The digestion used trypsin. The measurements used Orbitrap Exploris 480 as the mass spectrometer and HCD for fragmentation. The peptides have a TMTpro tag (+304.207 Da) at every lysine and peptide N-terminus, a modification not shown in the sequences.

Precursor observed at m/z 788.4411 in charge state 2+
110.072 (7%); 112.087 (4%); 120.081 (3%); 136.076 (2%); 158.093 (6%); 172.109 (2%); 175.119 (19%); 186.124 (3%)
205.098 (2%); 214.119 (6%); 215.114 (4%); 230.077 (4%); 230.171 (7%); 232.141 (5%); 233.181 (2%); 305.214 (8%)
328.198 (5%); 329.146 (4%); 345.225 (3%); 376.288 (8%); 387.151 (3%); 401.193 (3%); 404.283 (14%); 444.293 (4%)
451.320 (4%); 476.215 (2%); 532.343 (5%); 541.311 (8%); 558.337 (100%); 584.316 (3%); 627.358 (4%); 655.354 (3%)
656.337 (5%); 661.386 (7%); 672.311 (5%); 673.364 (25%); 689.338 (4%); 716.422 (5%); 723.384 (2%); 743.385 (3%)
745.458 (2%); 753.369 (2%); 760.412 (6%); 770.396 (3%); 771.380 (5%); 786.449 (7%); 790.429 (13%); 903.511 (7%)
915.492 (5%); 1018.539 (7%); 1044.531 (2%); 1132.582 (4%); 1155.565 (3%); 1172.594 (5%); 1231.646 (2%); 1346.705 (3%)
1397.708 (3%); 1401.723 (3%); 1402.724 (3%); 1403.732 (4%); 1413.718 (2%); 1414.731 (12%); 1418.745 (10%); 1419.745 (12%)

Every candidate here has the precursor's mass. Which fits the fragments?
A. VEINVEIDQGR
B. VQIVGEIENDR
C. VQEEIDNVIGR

C, sequence VQEEIDNVIGR.

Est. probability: 0.99
Assigned peaks:
112.087	Imm-R-NH3
158.093	y1-NH3
175.119	y1
186.124	int. NV-CO
214.119	int. NV
215.114	y2-NH3
230.077	int. DN
232.141	y2
305.214	tag ion
328.198	y3-NH3
329.146	int. DNV
345.225	y3
376.288	a1
387.151	int. QEE
404.283	b1
444.293	y4
532.343	b2
541.311	y5-NH3
558.337	y5
655.354	y6-H2O
656.337	y6-NH3
661.386	b3
673.364	y6
786.449	y7
790.429	b4
903.511	b5
915.492	y8
1018.539	b6
1044.531	y9
1132.582	b7
1155.565	y10-NH3
1172.594	y10
1231.646	b8